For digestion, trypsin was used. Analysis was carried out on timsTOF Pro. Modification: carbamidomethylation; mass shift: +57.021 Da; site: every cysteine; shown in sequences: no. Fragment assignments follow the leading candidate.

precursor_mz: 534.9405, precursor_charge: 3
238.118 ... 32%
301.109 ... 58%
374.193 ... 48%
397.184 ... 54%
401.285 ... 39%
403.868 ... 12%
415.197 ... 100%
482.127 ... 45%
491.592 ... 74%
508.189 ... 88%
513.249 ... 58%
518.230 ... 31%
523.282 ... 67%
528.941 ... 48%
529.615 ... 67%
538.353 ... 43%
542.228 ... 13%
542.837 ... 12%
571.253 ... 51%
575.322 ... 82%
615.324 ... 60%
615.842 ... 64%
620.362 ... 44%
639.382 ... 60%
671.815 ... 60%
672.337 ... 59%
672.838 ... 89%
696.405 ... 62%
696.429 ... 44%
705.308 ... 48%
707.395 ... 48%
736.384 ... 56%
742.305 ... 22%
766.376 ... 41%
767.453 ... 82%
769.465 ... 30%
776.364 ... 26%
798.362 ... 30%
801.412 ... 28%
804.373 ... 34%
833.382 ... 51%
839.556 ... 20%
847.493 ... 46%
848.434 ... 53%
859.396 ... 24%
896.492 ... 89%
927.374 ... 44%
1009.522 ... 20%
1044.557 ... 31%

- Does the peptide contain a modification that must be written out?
  Negative.

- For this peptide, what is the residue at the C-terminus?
  Residue: arginine (R).

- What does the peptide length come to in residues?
  It has 14 residues.

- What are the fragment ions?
  y3 +ILR (401.285); y4 +H (538.353); y5 +T (639.382); y6 +G (696.405); y7 +A (767.453); y8 +E (896.492); y11(2+) +GEF (615.324); y12(2+) +N (672.337); y13(2+) +K (736.384); b3 +MKN (374.193); precursor-18(3+) (528.941); y12(2+) 13C (672.838)

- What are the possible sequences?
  {"MKNGEFEAGTHILR": 0.99}

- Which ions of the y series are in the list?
  y3, y4, y5, y6, y7, y8, y11, y12 and y13.

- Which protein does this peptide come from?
  Glutamine--tRNA ligase (BKM63_06090, A0A1J7BUR3), residues 160 to 173 (shared; other genes: 1).